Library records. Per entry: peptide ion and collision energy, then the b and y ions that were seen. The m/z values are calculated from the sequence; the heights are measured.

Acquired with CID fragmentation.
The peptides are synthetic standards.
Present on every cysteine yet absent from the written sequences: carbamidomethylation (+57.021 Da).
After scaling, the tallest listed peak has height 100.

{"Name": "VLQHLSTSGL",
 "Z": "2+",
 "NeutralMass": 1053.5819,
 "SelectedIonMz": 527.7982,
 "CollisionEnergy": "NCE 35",
 "peakList": [[189.1234,43,"y2"],[213.1598,24,"b2"],[276.1554,36,"y3"],[296.1843,1,"b5(2+)"],[339.7003,5,"b6(2+)"],[341.2183,10,"b3"],[377.2031,45,"y4"],[390.2242,5,"b7(2+)"],[421.7220,5,"y8(2+)"],[433.7402,9,"b8(2+)"],[462.2509,38,"b9(2+)"],[464.2351,40,"y5"],[478.2640,43,"y9(2+)"],[478.2773,43,"b4"],[577.3192,18,"y6"],[591.3613,68,"b5"],[678.3933,100,"b6"],[714.3781,25,"y7"],[779.4410,67,"b7"],[842.4366,91,"y8"],[866.4730,88,"b8"],[923.4945,71,"b9"],[955.5208,7,"y9"]]}

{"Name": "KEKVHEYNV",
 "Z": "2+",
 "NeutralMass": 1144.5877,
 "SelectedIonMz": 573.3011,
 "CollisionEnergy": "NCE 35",
 "peakList": [[232.1292,14,"y2"],[258.1448,8,"b2"],[376.2085,2,"b6(2+)"],[386.2398,11,"b3"],[395.1925,10,"y3"],[444.7323,1,"y7(2+)"],[457.7402,23,"b7(2+)"],[485.3082,23,"b4"],[509.2536,11,"y8(2+)"],[514.7616,100,"b8(2+)"],[524.2351,88,"y4"],[622.3671,36,"b5"],[661.2940,43,"y5"],[751.4097,36,"b6"],[760.3624,12,"y6"],[888.4574,20,"y7"],[914.4730,31,"b7"],[1017.5000,31,"y8"],[1028.5160,2,"b8"]]}

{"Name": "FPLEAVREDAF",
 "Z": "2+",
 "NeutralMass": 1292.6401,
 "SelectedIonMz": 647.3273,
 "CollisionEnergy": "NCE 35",
 "peakList": [[237.1234,5,"y2"],[245.1284,13,"b2"],[319.1506,1,"y5(2+)"],[352.1503,1,"y3"],[358.2125,9,"b3"],[407.2345,2,"b7(2+)"],[468.7247,1,"y8(2+)"],[471.7558,2,"b8(2+)"],[481.1929,4,"y4"],[487.2551,21,"b4"],[529.2693,74,"b9(2+)"],[558.2922,10,"b5"],[564.7878,86,"b10(2+)"],[573.7931,100,"y10(2+)"],[637.2940,34,"y5"],[657.3607,5,"b6"],[736.3624,33,"y6"],[807.3995,65,"y7"],[813.4617,15,"b7"],[936.4421,63,"y8"],[942.5043,5,"b8"],[1049.5262,49,"y9"],[1057.5312,11,"b9"],[1128.5684,16,"b10"],[1146.5790,7,"y10"]]}

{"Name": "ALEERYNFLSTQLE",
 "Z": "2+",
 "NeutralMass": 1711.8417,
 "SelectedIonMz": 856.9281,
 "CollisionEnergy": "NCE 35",
 "peakList": [[261.1445,4,"y2"],[314.1711,1,"b3"],[389.2031,5,"y3"],[438.7141,1,"b7(2+)"],[443.2137,1,"b4"],[490.2508,9,"y4"],[512.2484,1,"b8(2+)"],[568.7904,3,"b9(2+)"],[577.2828,21,"y5"],[599.3148,6,"b5"],[612.3064,3,"b10(2+)"],[635.8250,1,"y10(2+)"],[662.8303,3,"b11(2+)"],[690.3668,19,"y6"],[700.3463,3,"y11(2+)"],[726.8595,28,"b12(2+)"],[762.3781,8,"b6"],[764.8676,3,"y12(2+)"],[783.4016,100,"b13(2+)"],[821.4096,1,"y13(2+)"],[837.4352,12,"y7"],[876.4210,19,"b7"],[951.4782,4,"y8"],[1023.4894,38,"b8"],[1114.5415,3,"y9"],[1136.5735,95,"b9"],[1223.6055,33,"b10"],[1270.6426,2,"y10"],[1324.6532,17,"b11"],[1399.6852,2,"y11"],[1452.7118,18,"b12"],[1528.7278,1,"y12"],[1565.7958,1,"b13"]]}

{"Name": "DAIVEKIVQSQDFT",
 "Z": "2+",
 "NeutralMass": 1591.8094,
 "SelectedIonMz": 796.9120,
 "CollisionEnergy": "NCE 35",
 "peakList": [[267.1339,2,"y2"],[300.1554,4,"b3"],[382.1609,3,"y3"],[385.2263,1,"b7(2+)"],[399.2238,3,"b4"],[498.7899,1,"b9(2+)"],[510.2195,7,"y4"],[528.2664,6,"b5"],[533.2824,1,"y9(2+)"],[542.3058,1,"b10(2+)"],[597.2515,47,"y5"],[606.3351,9,"b11(2+)"],[647.3379,4,"y11(2+)"],[656.3614,5,"b6"],[663.8486,37,"b12(2+)"],[703.8799,2,"y12(2+)"],[725.3101,46,"y6"],[737.3828,46,"b13(2+)"],[739.3985,5,"y13(2+)"],[769.4454,26,"b7"],[824.3785,10,"y7"],[868.5139,67,"b8"],[937.4625,5,"y8"],[996.5724,100,"b9"],[1065.5575,4,"y9"],[1083.6045,11,"b10"],[1194.6001,7,"y10"],[1211.6631,13,"b11"],[1293.6685,3,"y11"],[1326.6899,14,"b12"]]}

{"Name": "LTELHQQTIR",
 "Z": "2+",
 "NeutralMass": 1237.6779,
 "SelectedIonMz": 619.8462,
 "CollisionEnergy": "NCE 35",
 "peakList": [[175.1190,7,"y1"],[215.1390,9,"b2"],[288.2030,7,"y2"],[323.1876,4,"y5(2+)"],[344.1816,22,"b3"],[389.2507,35,"y3"],[425.7245,3,"b7(2+)"],[448.2591,24,"y7(2+)"],[457.2657,13,"b4"],[476.2484,3,"b8(2+)"],[512.7803,24,"y8(2+)"],[517.3093,40,"y4"],[563.3042,85,"y9(2+)"],[594.3246,36,"b5"],[645.3679,75,"y5"],[722.3832,20,"b6"],[782.4268,100,"y6"],[850.4418,12,"b7"],[895.5108,35,"y7"],[951.4894,5,"b8"],[1024.5535,22,"y8"],[1064.5735,19,"b9"],[1125.6011,1,"y9"]]}

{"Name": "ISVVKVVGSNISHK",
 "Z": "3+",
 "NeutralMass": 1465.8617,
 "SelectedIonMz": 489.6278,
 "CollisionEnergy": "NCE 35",
 "peakList": [[147.1128,1,"y1"],[186.1055,1,"y3(2+)"],[201.1234,10,"b2"],[264.1812,1,"b5(2+)"],[284.1717,2,"y2"],[299.6690,3,"y5(2+)"],[300.1918,2,"b3"],[313.7154,1,"b6(2+)"],[343.1850,3,"y6(2+)"],[371.2037,10,"y3"],[371.6957,10,"y7(2+)"],[399.2602,2,"b4"],[421.2299,3,"y8(2+)"],[435.2764,2,"b9(2+)"],[470.7642,1,"y9(2+)"],[484.2878,1,"y4"],[527.3552,1,"b5"],[534.8116,9,"y10(2+)"],[548.8398,3,"b11(2+)"],[584.3458,31,"y11(2+)"],[592.3559,1,"b12(2+)"],[598.3307,2,"y5"],[626.4236,4,"b6"],[633.8801,95,"y12(2+)"],[660.8853,6,"b13(2+)"],[677.3961,100,"y13(2+)"],[685.3628,3,"y6"],[725.4920,3,"b7"],[742.3842,6,"y7"],[782.5134,1,"b8"],[841.4526,2,"y8"],[869.5455,1,"b9"],[940.5211,1,"y9"],[983.5884,2,"b10"],[1183.7045,1,"b12"]]}

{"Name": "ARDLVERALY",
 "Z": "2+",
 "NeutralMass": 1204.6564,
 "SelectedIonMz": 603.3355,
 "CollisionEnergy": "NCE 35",
 "peakList": [[182.0812,2,"y1"],[228.1455,6,"b2"],[278.1661,1,"b5(2+)"],[295.1652,4,"y2"],[326.1767,6,"y5(2+)"],[343.1725,16,"b3"],[366.2024,1,"y3"],[420.7379,23,"b7(2+)"],[432.2529,1,"y7(2+)"],[456.2565,18,"b4"],[489.7664,1,"y8(2+)"],[512.7985,25,"b9(2+)"],[522.3035,100,"y4"],[555.3250,11,"b5"],[567.8170,3,"y9(2+)"],[651.3461,8,"y5"],[684.3675,19,"b6"],[750.4145,11,"y6"],[840.4686,1,"b7"],[863.4985,24,"y7"],[911.5057,1,"b8"],[978.5255,23,"y8"],[1024.5898,1,"b9"]]}

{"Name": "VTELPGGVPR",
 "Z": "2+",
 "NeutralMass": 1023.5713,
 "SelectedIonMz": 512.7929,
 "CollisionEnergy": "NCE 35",
 "peakList": [[175.1190,1,"y1"],[201.1234,10,"b2"],[243.1452,2,"y5(2+)"],[272.1717,10,"y2"],[291.6715,8,"y6(2+)"],[330.1660,19,"b3"],[348.2136,3,"y7(2+)"],[371.2401,1,"y3"],[428.2616,2,"y4"],[443.2500,65,"b4"],[463.2587,4,"y9(2+)"],[485.2831,5,"y5"],[540.3028,3,"b5"],[582.3358,100,"y6"],[597.3243,2,"b6"],[654.3457,1,"b7"],[695.4199,15,"y7"],[753.4141,9,"b8"],[824.4625,32,"y8"],[850.4669,1,"b9"],[925.5101,2,"y9"]]}